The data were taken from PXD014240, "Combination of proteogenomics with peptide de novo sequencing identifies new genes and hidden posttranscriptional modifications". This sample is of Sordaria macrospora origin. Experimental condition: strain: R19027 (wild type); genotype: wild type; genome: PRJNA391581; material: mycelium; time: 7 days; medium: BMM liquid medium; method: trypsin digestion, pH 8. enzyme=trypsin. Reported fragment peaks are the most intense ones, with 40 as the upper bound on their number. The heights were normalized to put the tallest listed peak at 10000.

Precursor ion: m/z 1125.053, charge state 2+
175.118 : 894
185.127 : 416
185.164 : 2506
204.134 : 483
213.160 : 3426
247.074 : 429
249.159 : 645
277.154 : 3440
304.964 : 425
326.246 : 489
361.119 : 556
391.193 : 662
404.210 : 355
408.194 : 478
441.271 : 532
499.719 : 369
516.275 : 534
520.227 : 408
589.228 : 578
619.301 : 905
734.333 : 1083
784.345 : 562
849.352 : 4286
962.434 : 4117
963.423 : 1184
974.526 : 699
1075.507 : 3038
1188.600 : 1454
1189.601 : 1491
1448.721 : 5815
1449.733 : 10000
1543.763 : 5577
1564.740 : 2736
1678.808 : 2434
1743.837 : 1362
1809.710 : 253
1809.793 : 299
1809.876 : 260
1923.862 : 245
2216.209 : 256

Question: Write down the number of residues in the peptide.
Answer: The peptide is 19 residues long.

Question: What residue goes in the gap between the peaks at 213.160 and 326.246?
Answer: Measured gap 113.086 versus residue mass 113.084: a match to leucine or isoleucine (L/I).

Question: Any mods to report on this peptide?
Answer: None to report.

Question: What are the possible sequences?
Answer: VILDMNDPYLLIDDVESER, probability 0.99

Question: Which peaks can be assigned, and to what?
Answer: y1 = 175.118 | a2 = 185.164 | b2 = 213.160 | int(DM) = 247.074 | int(YL-CO) = 249.159 | int(YL) = 277.154 | b3 = 326.246 | int(DMN) = 361.119 | y3 = 391.193 | b4 = 441.271 | y4 = 520.227 | y5 = 619.301 | y6 = 734.333 | b7-NH3 = 784.345 | y7 = 849.352 | y8 = 962.434 | y9 = 1075.507 | y10 = 1188.600 | y10 M+1 = 1189.601 | y12 = 1448.721 | y12 M+1 = 1449.733 | y16 = 1923.862